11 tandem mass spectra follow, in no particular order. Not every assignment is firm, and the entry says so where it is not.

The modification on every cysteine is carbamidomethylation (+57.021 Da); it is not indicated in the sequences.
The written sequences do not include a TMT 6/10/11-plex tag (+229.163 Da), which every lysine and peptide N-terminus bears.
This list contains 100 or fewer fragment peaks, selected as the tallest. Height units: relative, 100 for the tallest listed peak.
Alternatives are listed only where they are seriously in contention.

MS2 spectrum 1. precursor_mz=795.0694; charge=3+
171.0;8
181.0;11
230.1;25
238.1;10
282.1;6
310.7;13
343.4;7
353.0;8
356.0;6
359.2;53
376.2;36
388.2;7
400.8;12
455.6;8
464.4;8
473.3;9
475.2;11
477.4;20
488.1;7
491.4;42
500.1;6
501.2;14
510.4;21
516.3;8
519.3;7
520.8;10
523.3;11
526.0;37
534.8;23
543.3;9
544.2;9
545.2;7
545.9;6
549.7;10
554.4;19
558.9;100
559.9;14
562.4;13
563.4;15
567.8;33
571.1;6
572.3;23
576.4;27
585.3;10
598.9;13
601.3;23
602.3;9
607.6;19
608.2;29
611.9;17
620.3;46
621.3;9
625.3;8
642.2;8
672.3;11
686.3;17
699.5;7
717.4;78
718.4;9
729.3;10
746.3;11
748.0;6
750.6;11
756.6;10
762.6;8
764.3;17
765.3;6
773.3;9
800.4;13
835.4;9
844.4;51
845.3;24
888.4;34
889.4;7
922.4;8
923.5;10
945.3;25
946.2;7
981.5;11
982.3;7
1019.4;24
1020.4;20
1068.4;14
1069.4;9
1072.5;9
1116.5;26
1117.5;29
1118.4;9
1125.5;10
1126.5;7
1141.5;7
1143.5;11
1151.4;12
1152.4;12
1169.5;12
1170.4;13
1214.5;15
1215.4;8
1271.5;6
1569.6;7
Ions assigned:
376.2  y1
475.2  y2
238.1  y2^2+
642.2  y3
699.5  y4
1117.5  y8
1214.5  y9
607.6  y9^2+
343.4  b1
543.3  b3
672.3  b4
729.3  b5
844.4  b6
981.5  b7
491.4  b7^2+
1068.4  b8
534.8  b8^2+
1169.5  b9
585.3  b9^2+
359.2  y1-NH3
601.3  y4-H3PO4
764.3  y5-H3PO4
835.4  y6-H3PO4
922.4  y7-H3PO4
1019.4  y8-H3PO4
1116.5  y9-H3PO4
558.9  y9-H3PO4^2+
576.4  b9-H2O^2+
602.3  y4-H3PO4 13C
765.3  y5-H3PO4 13C
845.3  b6 13C
982.3  b7 13C
1069.4  b8 13C
1118.4  y8 13C
1215.4  y9 13C
Top hit: LSLEGDHSTPPSAYGS(+79.97)VK
Match confidence: 0.90
Next best: LSLEGDHSTPPS(+79.97)AYGSVK [0.05]
Molecular formula: C96[13C]8H166N23[15N]2O36P | Calculated monoisotopic mass: 2382.1874 Da | Error: -0.4 ppm | Explained intensity: 43% | Backbone bonds with an ion: 13 of 17 | Order not shown by the fragments: S2-L3, P11-Y14

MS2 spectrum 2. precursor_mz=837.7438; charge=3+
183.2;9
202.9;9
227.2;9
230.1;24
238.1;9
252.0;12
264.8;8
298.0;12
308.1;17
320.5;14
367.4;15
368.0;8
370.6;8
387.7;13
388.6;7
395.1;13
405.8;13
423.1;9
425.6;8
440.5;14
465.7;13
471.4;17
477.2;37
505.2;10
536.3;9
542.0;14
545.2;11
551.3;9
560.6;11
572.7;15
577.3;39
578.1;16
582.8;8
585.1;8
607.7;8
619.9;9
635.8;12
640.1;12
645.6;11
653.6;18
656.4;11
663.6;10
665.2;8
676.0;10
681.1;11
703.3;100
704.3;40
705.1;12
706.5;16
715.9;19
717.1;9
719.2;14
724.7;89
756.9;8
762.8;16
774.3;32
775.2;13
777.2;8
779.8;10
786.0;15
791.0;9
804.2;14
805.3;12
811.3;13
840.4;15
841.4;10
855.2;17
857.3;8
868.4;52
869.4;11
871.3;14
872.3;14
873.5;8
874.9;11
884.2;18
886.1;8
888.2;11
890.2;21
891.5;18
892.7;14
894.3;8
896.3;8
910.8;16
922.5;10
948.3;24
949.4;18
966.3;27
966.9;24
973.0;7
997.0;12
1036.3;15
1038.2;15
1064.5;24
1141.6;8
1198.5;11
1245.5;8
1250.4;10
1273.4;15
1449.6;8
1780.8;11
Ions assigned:
477.2  y2
703.3  y4
774.3  y5
387.7  y5^2+
871.3  y6
619.9  y9^2+
724.7  y11^2+
888.2  y14^2+
640.1  b4
966.3  b7
1273.4  b10
681.1  b11^2+
719.2  b5-H2O
370.6  b6-H3PO4^2+
868.4  b7-H3PO4
948.3  b7-H2O
676.0  y11-H3PO4^2+ or y10^2+
704.3  y4 13C
775.2  y5 13C
949.4  b7-H2O 13C
Top hit: ADS(+79.97)GPTQPPLSLS(+79.97)PAPETK
Match confidence: 0.60
Next best: ADS(+79.97)GPTQPPLS(+79.97)LSPAPETK [0.25]; ADSGPT(+79.97)QPPLSLS(+79.97)PAPETK [0.10]

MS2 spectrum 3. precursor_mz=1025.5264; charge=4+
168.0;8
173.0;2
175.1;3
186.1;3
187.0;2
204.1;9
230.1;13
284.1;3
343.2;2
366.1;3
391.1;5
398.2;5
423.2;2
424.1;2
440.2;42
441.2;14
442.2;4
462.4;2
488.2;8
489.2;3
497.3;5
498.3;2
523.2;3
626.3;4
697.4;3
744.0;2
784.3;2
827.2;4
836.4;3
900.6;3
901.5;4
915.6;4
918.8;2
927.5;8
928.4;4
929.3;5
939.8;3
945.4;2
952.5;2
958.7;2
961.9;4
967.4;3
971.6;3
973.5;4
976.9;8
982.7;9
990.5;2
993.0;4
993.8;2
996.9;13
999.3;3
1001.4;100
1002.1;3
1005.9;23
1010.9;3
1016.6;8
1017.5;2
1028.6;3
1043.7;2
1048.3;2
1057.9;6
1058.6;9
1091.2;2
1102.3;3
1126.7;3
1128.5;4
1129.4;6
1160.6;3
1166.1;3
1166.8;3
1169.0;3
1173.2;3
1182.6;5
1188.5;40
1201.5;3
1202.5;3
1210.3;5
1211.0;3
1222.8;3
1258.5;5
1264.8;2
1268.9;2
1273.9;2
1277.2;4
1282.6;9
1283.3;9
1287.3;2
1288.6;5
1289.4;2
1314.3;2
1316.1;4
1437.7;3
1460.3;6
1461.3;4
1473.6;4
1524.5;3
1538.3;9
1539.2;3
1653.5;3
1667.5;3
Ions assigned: nothing assigned
Top hit: no peptide assigned

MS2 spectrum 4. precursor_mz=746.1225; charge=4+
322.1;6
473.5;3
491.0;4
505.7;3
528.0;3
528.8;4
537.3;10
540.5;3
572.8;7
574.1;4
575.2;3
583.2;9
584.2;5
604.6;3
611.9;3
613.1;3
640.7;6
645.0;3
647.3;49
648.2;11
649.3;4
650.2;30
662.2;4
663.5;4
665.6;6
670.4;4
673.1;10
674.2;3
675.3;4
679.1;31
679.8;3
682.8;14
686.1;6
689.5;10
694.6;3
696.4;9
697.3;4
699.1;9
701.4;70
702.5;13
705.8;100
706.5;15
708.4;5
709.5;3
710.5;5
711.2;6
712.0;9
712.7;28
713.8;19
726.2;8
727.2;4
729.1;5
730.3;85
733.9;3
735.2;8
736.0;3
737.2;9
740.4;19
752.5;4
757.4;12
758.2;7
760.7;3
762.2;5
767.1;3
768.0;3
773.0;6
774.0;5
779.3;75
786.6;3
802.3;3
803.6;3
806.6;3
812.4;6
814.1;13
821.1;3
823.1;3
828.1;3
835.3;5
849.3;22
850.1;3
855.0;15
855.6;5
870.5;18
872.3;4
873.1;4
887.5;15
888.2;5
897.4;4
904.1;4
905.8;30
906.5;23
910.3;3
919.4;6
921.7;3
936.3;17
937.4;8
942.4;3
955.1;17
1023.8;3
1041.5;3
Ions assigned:
322.1  y2
647.3  y5
762.2  y6
849.3  y7
936.3  y8
537.3  y9^2+
955.1  b13^2+
682.8  b14^3+
712.0  b15^3+
779.3  b17^3+
887.5  b20^3+
757.4  b10-H3PO4^2+
814.1  b11-H3PO4^2+
870.5  b12-H3PO4^2+
905.8  b13-H3PO4^2+
679.1  b15-H3PO4^3+
648.2  y5 13C
850.1  y7 13C
937.4  y8 13C
Top hit: DEQSIGLKDS(+79.97)LLAHSSDPVEM(+15.99)R
Match confidence: 0.75
Next best: DEQS(+79.97)IGLKDSLLAHSSDPVEM(+15.99)R [0.20]

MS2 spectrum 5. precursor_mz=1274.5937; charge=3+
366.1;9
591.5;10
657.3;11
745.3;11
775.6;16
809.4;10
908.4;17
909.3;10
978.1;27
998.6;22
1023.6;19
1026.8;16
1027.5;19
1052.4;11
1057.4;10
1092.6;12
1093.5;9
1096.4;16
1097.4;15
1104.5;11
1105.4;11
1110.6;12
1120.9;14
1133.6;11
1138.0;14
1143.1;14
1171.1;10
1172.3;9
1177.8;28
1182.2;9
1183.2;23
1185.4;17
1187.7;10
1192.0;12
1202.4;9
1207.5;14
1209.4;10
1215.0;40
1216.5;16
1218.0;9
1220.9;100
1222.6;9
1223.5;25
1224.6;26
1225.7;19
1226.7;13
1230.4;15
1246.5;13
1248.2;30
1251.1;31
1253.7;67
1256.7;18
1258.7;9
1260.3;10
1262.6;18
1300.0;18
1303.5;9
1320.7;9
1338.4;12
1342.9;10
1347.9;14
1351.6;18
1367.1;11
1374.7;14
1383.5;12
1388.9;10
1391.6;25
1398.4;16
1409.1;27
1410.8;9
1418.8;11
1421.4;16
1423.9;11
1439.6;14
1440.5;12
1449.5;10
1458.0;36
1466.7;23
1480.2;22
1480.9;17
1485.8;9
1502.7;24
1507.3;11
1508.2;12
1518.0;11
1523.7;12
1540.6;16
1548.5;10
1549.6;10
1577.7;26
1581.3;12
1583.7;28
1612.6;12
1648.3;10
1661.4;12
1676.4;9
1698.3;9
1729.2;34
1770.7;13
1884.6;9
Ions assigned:
591.5  y3
809.4  y5
908.4  y6
1023.6  y7
1439.6  y11
1540.6  y12
1421.4  y24^2+
1661.4  y28^2+
1096.4  b7
1466.7  b10
1192.0  b19^2+
1300.0  b21^2+
1458.0  b24^2+
1507.3  b25^2+
1207.5  b8-H2O
978.1  b15-H3PO4^2+
1092.6  b18-H3PO4^2+
1143.1  b19-H3PO4^2+
1183.2  b19-H2O^2+
1251.1  b21-H3PO4^2+
998.6  b7-H3PO4 or y17-H2O^2+
1612.6  y27^2+ or y28-H3PO4^2+
909.3  y6 13C
1440.5  y11 13C
Top hit: DRPS(+79.97)ESDELQTIQEDSAATSESLDVM(+15.99)ASQK
Match confidence: 0.45
Next best: DRPSES(+79.97)DELQTIQEDSAATSESLDVM(+15.99)ASQK [0.35]; DRPSESDELQT(+79.97)IQEDSAATSESLDVM(+15.99)ASQK [0.15]; DRPSESDELQTIQEDS(+79.97)AATSESLDVM(+15.99)ASQK [0.05]

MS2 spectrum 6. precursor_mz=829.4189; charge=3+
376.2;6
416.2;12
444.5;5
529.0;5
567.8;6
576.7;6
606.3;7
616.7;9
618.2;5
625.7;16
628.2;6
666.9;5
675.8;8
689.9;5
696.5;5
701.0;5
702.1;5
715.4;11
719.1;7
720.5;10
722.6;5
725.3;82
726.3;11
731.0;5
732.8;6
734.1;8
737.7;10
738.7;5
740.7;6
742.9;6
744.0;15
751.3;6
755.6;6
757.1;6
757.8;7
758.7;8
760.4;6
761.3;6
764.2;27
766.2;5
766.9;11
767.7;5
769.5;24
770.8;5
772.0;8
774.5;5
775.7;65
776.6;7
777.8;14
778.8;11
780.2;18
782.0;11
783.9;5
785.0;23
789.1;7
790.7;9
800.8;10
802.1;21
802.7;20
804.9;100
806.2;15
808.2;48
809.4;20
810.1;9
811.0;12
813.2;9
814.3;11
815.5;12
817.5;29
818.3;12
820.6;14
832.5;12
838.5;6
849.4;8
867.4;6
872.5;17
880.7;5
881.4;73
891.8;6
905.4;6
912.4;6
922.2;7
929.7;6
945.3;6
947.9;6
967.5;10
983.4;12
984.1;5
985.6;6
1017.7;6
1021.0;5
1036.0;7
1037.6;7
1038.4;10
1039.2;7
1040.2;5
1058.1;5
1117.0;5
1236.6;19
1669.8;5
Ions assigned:
416.2  y3
628.2  y5
725.3  y6
838.5  y7
967.5  y8
1236.6  y11
808.2  b5
760.4  b11^2+
881.4  b13^2+
1036.0  b16^2+
790.7  y14-H3PO4^2+
606.3  b3-H2O
576.7  b8-H3PO4^2+
775.7  b12-H3PO4^2+
832.5  b13-H3PO4^2+
872.5  b13-H2O^2+
929.7  b15-H3PO4^2+
625.7  b8^2+ or b9-H3PO4^2+
1038.4  y9 or b7-H3PO4
726.3  y6 13C
Top hit: RHTLAM(+15.99)T(+79.97)NPTAEIPPDLQR
Match confidence: 0.75
Next best: RHTLAM(+15.99)TNPT(+79.97)AEIPPDLQR [0.10]; RHT(+79.97)LAM(+15.99)TNPTAEIPPDLQR [0.10]

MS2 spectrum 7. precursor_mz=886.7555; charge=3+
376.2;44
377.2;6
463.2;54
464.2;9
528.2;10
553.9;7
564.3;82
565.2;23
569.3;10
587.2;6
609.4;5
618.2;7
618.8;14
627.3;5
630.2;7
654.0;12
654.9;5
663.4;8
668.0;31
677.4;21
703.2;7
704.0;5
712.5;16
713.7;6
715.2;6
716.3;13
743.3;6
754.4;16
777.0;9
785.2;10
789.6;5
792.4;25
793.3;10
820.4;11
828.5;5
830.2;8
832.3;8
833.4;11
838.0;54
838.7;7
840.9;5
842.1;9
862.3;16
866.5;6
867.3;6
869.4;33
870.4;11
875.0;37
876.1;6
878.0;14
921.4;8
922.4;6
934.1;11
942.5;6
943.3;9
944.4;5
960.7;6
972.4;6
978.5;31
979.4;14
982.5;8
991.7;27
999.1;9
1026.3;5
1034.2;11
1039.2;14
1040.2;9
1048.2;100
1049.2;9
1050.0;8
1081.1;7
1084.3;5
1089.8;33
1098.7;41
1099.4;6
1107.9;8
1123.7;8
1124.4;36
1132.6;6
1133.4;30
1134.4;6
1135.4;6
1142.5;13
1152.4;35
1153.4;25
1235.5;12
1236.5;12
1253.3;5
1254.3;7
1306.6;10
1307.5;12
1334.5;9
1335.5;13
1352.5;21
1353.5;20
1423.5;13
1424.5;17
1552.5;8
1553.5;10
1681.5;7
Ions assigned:
376.2  y1
463.2  y2
564.3  y3
677.4  y4
792.4  y5
921.4  y6
978.5  y7
618.2  y9^2+
1306.6  y10
654.0  y10^2+
789.6  y13^2+
972.4  y16^2+
587.2  b3
716.3  b4
1152.4  b8
1352.5  b10
1423.5  b11
712.5  b11^2+
1552.5  b12
777.0  b12^2+
840.9  b13^2+
869.4  b14^2+
934.1  b15^2+
991.7  b16^2+
1048.2  b17^2+
1098.7  b18^2+
1142.5  b19^2+
785.2  b5-H3PO4
1334.5  b10-H2O
1335.5  b10-NH3
668.0  b10-H2O^2+
663.4  b11-H3PO4^2+
820.4  b14-H3PO4^2+
942.5  b16-H3PO4^2+
982.5  b16-H2O^2+
999.1  b17-H3PO4^2+
1124.4  a8
1235.5  y9 or b9-H2O
377.2  y1 13C
464.2  y2 13C
565.2  y3 13C
793.3  y5 13C
922.4  y6 13C
979.4  y7 13C
1153.4  b8 13C
1353.5  b10 13C
Top hit: NNEES(+79.97)PTATVAEQGEDITSK
Match confidence: 0.95
Molecular formula: C101[13C]8H179N26[15N]2O46P | Calculated monoisotopic mass: 2657.2475 Da | Error: -1.1 ppm | Explained intensity: 62% | Backbone bonds with an ion: 14 of 19 | Order not shown by the fragments: N1-E3, S5-T7, T9-V10

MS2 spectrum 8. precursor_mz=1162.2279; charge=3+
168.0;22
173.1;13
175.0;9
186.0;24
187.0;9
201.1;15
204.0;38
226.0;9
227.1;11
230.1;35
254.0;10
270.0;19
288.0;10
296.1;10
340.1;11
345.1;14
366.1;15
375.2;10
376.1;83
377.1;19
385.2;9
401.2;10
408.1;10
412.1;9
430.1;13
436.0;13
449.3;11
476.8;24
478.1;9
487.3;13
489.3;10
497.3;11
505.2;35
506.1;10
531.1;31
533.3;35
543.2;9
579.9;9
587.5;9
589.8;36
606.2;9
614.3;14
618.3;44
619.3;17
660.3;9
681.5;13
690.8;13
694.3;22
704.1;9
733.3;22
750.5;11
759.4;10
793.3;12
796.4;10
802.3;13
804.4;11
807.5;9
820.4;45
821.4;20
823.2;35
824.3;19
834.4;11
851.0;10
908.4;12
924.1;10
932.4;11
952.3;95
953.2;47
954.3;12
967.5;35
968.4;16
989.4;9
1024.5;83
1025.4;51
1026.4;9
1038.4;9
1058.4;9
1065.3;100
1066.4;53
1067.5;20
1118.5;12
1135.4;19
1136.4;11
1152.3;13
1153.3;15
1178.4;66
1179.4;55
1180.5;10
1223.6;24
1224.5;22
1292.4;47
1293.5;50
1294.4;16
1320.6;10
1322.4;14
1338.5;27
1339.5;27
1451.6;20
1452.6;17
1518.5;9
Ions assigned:
376.1  y1
505.2  y2
618.3  y3
733.3  y4
820.4  y5
967.5  y6
1024.5  y7
1223.6  y9
1338.5  y10
1451.6  y11
345.1  b1
531.1  b3
694.3  b4
823.2  b5
952.3  b6
1065.3  b7
533.3  b7^2+
1178.4  b8
589.8  b8^2+
1292.4  b9
802.3  y5-H2O
1135.4  y8-NH3
1320.6  y10-H2O
908.4  b14-H2O^2+
377.1  y1 13C
506.1  y2 13C
619.3  y3 13C
821.4  y5 13C
824.3  b5 13C
953.2  b6 13C
1025.4  y7 13C
1066.4  b7 13C
1136.4  y8-NH3 13C
1179.4  b8 13C
1224.5  y9 13C
1339.5  y10 13C
1452.6  y11 13C
Top hit: DGEYEELLNSSS(+79.97)ISSLLDAQGFSDLEK
Match confidence: 0.20
Next best: DGEYEELLNSSSISS(+79.97)LLDAQGFSDLEK [0.20]; DGEYEELLNSS(+79.97)SISSLLDAQGFSDLEK [0.20]; DGEYEELLNSSSIS(+79.97)SLLDAQGFSDLEK [0.20]

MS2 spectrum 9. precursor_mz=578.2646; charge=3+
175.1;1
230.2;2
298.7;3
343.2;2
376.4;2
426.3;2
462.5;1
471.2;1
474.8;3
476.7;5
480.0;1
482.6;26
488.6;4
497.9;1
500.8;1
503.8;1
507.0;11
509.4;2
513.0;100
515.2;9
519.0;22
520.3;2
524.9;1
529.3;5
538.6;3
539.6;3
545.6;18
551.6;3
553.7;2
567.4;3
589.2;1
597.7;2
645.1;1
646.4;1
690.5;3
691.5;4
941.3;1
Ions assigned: nothing assigned
Top hit: no reliable match

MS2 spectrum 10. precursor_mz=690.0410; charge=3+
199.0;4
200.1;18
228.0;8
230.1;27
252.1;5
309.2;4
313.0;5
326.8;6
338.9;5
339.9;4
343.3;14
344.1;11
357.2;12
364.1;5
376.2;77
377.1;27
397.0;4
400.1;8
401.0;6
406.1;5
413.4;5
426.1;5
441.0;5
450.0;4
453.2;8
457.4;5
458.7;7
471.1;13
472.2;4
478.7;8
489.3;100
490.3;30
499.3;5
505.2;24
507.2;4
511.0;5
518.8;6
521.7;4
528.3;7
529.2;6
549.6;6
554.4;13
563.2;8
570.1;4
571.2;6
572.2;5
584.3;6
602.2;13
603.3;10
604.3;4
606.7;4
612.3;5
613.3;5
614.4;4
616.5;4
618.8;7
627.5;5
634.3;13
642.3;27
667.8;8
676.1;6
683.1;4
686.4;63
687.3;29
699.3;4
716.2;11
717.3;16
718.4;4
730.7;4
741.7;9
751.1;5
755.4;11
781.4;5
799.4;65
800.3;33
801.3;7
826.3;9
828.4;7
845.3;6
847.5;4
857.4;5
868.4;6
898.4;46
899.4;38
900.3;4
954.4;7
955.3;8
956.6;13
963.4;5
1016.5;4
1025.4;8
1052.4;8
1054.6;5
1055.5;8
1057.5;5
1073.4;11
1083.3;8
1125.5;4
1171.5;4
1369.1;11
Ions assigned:
376.2  y1
489.3  y2
602.2  y3
716.2  y4
845.3  y5
343.3  b1
571.2  b3
686.4  b4
799.4  b5
898.4  b6
955.3  b7
1171.5  y9-H3PO4
1125.5  b9-H3PO4
563.2  b9-H3PO4^2+
741.7  b12-H3PO4^2+
377.1  y1 13C
490.3  y2 13C
687.3  b4 13C
800.3  b5 13C
Top hit: LNNDLVGST(+79.97)ENLLK
Match confidence: 0.50
Next best: LNNDLVGS(+79.97)TENLLK [0.45]

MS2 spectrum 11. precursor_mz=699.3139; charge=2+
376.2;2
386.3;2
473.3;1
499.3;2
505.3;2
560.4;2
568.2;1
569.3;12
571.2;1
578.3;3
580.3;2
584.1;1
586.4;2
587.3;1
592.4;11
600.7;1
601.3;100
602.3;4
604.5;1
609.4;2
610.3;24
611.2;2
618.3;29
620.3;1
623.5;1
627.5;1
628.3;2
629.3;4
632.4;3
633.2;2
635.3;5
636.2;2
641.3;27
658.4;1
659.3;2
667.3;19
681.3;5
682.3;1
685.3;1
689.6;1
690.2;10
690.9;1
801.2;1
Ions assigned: nothing assigned
Top hit: unknown

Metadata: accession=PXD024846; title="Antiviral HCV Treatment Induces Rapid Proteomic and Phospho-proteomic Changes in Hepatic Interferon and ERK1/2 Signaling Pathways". Sample from Homo sapiens. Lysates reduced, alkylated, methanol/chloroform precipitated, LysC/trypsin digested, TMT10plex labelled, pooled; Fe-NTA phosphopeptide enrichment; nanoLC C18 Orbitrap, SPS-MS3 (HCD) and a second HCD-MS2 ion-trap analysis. Spectrometer: Orbitrap Fusion. The fragment scans are low resolution (about ±0.5 m/z).